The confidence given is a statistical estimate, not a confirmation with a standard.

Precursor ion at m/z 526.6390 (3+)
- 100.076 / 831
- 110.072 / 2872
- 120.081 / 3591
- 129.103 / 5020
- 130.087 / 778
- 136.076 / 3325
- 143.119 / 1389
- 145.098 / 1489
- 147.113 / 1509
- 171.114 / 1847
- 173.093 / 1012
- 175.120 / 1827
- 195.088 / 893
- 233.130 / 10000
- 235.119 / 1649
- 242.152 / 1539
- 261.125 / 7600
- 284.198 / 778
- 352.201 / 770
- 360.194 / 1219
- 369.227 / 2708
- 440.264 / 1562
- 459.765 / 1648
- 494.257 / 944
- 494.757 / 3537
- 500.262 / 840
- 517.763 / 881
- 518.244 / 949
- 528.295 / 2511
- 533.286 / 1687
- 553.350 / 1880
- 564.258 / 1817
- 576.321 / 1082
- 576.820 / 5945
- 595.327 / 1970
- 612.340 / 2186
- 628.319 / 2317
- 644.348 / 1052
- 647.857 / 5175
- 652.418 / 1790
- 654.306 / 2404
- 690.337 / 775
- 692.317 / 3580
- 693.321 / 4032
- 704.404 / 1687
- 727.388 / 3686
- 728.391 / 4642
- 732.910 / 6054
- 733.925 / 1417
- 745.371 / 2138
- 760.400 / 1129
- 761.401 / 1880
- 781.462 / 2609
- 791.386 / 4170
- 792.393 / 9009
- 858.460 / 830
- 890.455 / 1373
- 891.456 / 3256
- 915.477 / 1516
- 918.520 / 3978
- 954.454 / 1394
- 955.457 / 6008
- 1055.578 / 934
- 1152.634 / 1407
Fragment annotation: 110.07 (imm(H)) | 143.12 (a2) | 171.11 (b2) | 175.12 (y1) | 242.15 (int. GLA) | 284.20 (b3) | 352.20 (y3-17) | 369.23 (y3) | 440.26 (y4) | 459.77 (y8^2+) | 528.30 (y9^2+) | 553.35 (y5) | 576.82 (y10^2+) | 612.34 (y11^2+) | 647.86 (y12^2+) | 652.42 (y6) | 704.40 (y13^2+) | 732.91 (y14^2+) | 781.46 (y7) | 918.52 (y8) | 1055.58 (y9) | 1152.63 (y10)
Ranked matches:
1) LGLAAPHHEVLAPPR | 0.99
Mods: none; Calculated monoisotopic mass: 1576.8838 Da; Mass error: +7.2 ppm; Share of listed intensity explained: 33%; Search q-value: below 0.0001; Species: Nitratidesulfovibrio vulgaris; Order not fixed by the main ion series: none
Likely interfering peptide: HGLPDNLMR, charge 2, m/z 526.78; its peaks: 195.09 (b2) | 533.29 (y4) | 745.37 (y6) | 858.46 (y7) | 915.48 (y8)

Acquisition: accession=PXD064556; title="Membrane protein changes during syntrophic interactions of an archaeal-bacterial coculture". Species in the dataset: Nitratidesulfovibrio vulgaris str. Hildenborough and Methanococcus maripaludis S2. Recorded for this sample: material: whole cells; medium: CCMA medium, anaerobic, 37 °C; time: stationary phase. The digest was prepared with trypsin. Setup: Orbitrap Exploris 480, HCD.